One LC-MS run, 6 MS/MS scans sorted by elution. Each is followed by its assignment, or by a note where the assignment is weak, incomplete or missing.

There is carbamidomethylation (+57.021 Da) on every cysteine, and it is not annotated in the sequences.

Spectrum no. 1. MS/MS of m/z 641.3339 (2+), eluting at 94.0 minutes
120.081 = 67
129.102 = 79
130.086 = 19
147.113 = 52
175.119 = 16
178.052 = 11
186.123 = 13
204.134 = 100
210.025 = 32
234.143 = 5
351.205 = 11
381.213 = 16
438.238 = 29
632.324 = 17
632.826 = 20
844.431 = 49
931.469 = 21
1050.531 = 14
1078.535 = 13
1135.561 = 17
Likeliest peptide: RAVLMGTDSFGK
P(correct): 90%
Backbone bonds with an ion: 4 of 11
Fragment ions:
y2: 204.13
y1-H2O: 129.10
Imm-F: 120.08
y1: 147.11
b8: 844.43
y4: 438.24
b9: 931.47
precursor-NH3(2+): 632.83
y1-NH3: 130.09
precursor-H2O(2+): 632.32
b11: 1135.56
b10: 1078.54
y2-H2O: 186.12
y3: 351.21

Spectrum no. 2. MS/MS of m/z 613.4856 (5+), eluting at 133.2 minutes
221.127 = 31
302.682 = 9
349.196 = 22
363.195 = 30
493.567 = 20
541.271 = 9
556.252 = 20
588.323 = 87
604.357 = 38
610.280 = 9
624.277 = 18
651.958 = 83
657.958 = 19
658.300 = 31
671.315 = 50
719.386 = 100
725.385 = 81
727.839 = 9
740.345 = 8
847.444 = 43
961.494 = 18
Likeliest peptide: RAGFVGHPMQMEHMGFGTMNGADGRPFK
P(correct): 90%
Backbone bonds with an ion: 13 of 27
Fragment ions:
y6: 719.39
b6: 588.32
b7: 725.39
b12(2+): 671.32
y8: 847.44
y5: 604.36
b7(2+): 363.20
b15(3+): 556.25
b13(3+): 493.57
b18(3+): 657.96
y9: 961.49
b17(3+): 624.28
y5(2+): 302.68
y14(2+): 727.84
b10(2+): 541.27

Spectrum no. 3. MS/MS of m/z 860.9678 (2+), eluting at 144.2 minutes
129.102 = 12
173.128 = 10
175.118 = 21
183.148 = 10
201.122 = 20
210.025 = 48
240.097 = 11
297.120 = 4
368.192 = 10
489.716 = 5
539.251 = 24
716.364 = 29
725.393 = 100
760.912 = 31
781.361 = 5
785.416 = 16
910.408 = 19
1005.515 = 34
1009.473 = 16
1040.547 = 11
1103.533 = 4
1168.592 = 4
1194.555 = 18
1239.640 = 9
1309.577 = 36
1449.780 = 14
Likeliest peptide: SLAPIAQAQHELSISR
P(correct): 90%
Backbone bonds with an ion: 5 of 15
Fragment ions:
y13(2+): 725.39
y14(2+): 760.91
y1: 175.12
b2: 201.12
y13: 1449.78
y9: 1040.55
a2: 173.13
y11: 1239.64

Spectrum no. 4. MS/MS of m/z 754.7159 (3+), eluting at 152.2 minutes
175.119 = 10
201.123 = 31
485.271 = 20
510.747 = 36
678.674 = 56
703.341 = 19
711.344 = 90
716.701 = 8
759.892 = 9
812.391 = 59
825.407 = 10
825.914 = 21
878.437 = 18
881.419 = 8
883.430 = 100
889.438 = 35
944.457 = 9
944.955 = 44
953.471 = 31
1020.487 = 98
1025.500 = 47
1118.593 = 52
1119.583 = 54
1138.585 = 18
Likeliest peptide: DLKQQMLSAQVHATPFYER
P(correct): 99%
Backbone bonds with an ion: 11 of 18
Fragment ions:
y7: 883.43
y8: 1020.49
y5: 711.34
y6: 812.39
y17(3+): 678.67
y16-NH3(2+): 944.96
y8(2+): 510.75
y15(2+): 889.44
a2: 201.12
y16(2+): 953.47
b4: 485.27
y12(2+): 703.34
y14(2+): 825.41
y1: 175.12
y16-H2O(2+): 944.46
y13(2+): 759.89

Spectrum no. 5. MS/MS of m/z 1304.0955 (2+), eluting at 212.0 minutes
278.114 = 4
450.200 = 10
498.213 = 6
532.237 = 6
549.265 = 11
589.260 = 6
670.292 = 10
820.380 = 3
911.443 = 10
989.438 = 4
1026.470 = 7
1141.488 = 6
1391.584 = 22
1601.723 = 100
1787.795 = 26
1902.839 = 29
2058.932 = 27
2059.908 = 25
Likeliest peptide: TAYNVGVDWPISYDDLQTAYCR
P(correct): 50%
Could also be: TAYNVGVDWPLSYDDLQTAYCR (prob. 50%)
Fragment ions, taking the likeliest candidate:
y13: 1601.72
y15: 1902.84
y17: 2058.93
y14: 1787.80
y11: 1391.58
b5: 549.27
y7: 911.44
y5: 670.29
b4: 450.20
y8: 1026.47
y3: 498.21
b5-NH3: 532.24
y9: 1141.49
b6-NH3: 589.26
int(YN): 278.11
b9-NH3: 989.44
b8: 820.38

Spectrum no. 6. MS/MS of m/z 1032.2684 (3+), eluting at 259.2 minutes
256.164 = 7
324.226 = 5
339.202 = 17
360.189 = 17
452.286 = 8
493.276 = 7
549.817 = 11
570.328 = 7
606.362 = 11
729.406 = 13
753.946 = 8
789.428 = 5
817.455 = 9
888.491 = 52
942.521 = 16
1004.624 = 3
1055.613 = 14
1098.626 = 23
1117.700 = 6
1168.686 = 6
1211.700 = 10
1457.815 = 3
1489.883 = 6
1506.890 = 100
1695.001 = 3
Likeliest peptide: VPHIADALAPILYTIPLQLLSYYVAVLK
P(correct): 90%
Backbone bonds with an ion: 9 of 27
Fragment ions:
y13: 1506.89
b9: 888.49
b11: 1098.63
int(PLQ): 339.20
y8: 942.52
y9: 1055.61
b14-H2O(2+): 729.41
b11(2+): 549.82
b12(2+): 606.36
b12: 1211.70
b8: 817.46
int(IPLQ): 452.29
y13(2+): 753.95
b10(2+): 493.28
int(ALA): 256.16
y10: 1168.69
int(PIL): 324.23
b14-H2O: 1457.82

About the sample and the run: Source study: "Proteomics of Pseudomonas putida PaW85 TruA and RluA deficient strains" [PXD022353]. Sample source (organism): Pseudomonas putida KT2440. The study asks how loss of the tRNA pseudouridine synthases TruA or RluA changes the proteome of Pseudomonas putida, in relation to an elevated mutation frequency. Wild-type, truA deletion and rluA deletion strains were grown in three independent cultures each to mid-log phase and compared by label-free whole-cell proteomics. Sample conditions: strain: PaW85 (KT2440 isogenic); material: whole cells; genotype: wild type; medium: M9 glucose + casamino acids; time: mid-log phase. Proteolysis: trypsin. The instrument used was LTQ Orbitrap XL.